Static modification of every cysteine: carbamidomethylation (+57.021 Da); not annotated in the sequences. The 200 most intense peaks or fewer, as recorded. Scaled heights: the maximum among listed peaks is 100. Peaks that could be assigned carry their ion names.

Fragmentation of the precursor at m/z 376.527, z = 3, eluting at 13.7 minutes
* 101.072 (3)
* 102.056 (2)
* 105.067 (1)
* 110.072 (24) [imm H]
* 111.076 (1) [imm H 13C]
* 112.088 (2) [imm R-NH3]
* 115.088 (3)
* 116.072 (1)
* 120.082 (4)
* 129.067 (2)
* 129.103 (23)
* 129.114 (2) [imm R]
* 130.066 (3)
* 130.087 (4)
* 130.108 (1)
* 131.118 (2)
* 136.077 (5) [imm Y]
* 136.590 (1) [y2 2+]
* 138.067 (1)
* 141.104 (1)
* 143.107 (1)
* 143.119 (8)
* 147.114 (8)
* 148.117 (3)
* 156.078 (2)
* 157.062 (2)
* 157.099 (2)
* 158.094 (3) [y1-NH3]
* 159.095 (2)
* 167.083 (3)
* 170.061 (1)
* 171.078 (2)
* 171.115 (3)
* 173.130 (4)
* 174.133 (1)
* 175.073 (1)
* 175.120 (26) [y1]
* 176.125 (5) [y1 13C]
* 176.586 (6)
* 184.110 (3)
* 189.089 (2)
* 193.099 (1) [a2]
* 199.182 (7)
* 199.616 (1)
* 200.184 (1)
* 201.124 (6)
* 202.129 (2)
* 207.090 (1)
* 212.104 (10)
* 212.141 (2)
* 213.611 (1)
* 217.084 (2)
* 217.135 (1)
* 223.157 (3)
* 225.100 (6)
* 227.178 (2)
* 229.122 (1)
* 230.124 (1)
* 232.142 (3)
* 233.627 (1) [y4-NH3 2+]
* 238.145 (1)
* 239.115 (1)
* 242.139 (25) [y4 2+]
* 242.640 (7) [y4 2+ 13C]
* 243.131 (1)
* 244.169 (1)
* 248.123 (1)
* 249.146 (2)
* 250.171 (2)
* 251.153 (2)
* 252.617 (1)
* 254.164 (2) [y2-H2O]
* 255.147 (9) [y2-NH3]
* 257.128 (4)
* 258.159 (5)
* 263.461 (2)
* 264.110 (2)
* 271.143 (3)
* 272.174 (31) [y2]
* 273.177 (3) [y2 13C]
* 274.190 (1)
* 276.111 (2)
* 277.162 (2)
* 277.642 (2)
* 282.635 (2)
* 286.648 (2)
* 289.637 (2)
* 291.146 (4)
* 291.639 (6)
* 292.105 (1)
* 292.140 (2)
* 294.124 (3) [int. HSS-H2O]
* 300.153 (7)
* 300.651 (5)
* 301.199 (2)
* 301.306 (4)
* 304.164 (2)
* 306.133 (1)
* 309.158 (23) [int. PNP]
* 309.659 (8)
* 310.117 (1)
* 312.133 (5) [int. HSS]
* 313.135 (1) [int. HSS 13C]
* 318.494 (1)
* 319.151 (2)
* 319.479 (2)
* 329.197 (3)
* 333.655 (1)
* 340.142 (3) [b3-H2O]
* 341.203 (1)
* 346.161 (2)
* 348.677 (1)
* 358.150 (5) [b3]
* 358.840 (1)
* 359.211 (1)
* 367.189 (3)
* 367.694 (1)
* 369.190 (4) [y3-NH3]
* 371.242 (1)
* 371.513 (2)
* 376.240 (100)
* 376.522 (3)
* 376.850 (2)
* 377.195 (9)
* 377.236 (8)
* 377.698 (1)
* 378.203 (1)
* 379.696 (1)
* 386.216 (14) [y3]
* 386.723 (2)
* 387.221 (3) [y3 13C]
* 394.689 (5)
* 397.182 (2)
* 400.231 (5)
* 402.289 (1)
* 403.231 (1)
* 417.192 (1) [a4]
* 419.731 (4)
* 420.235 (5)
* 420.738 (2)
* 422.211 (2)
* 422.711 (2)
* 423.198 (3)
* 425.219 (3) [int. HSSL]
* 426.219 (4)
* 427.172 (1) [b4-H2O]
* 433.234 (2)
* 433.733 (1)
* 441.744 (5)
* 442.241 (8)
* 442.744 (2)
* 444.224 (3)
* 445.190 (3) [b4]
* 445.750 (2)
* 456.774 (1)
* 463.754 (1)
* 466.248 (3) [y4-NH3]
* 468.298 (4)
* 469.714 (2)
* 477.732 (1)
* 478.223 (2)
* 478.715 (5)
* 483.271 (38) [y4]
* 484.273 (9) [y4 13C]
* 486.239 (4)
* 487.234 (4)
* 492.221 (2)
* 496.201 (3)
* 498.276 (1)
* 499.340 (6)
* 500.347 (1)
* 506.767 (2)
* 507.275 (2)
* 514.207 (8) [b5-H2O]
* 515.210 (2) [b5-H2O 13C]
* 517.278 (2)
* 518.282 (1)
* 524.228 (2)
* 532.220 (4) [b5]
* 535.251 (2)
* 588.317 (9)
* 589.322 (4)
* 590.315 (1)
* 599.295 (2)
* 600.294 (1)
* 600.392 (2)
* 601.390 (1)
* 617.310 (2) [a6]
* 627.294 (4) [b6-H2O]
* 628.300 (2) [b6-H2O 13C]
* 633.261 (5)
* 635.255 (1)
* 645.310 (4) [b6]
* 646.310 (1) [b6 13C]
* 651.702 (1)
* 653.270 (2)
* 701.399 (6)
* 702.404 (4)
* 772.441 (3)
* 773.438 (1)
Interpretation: GYHSSLPNPR, 99%
Molecular formula: C49H74N16O15; Bond coverage: 7 of 9; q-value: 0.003; From protein: Semaphorin-7A (SEMA7A, O75326); Protein's organism: Homo sapiens

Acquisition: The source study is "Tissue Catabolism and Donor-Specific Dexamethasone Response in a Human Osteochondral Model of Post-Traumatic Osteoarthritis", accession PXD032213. Organism: Homo sapiens. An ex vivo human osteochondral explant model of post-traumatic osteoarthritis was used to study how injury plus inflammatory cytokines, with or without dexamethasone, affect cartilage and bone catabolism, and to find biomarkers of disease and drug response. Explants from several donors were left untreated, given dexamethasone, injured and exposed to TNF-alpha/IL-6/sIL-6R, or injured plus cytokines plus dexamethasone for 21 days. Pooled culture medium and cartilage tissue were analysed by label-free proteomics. The sample: material: explant culture medium; clinical group: normal (Collins grade 0-1); treatment: mechanical injury + TNF-alpha/IL-6/sIL-6R; dose: 60% strain impact; 25 ng/mL TNF-alpha + 50 ng/mL IL-6 + 250 ng/mL sIL-6R; time: pooled medium days 3-21; medium: low-glucose phenol red-free DMEM. The protease used was trypsin. Fragmentation was carried out by HCD, with Q Exactive HF-X as the instrument.